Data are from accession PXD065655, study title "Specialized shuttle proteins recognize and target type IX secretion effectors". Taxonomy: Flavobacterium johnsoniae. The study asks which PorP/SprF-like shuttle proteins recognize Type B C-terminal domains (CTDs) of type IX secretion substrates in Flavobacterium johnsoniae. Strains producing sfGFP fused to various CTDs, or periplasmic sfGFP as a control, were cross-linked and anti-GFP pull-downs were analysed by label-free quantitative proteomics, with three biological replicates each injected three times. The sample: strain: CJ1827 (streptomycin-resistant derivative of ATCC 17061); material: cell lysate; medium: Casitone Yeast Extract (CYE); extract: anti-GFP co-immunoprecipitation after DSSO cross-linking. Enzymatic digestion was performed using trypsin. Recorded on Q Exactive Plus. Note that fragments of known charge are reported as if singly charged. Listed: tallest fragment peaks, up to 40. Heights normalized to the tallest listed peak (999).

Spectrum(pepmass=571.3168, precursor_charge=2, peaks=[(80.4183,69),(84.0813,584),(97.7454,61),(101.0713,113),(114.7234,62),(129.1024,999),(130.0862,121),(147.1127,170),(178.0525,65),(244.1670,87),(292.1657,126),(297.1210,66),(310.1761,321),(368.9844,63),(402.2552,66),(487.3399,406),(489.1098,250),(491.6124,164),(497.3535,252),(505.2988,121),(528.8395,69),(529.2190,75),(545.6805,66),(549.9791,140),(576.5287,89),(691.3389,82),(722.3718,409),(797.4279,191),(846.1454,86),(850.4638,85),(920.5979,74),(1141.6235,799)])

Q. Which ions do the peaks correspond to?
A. 147.1127 (y1+); 310.1761 (y2+); 722.3718 (y6+); 850.4638 (y7+); 292.1657 (b2+); 129.1024 (y1-H2O+); 130.0862 (y1-NH3+); 1141.6235 (parent+); 84.0813 (K-NH3 immonium)

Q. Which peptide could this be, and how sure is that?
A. KYKPISDYK, probability 98%

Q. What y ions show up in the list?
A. y1, y2, y6 and y7.

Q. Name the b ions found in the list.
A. b2.

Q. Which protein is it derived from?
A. Tail-specific protease (BKM63_08145, A0A1J7CML4), residues 649 to 657 (not unique: other genes encoding it, 1).

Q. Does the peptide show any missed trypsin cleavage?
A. 1, on the C-terminal side of K1.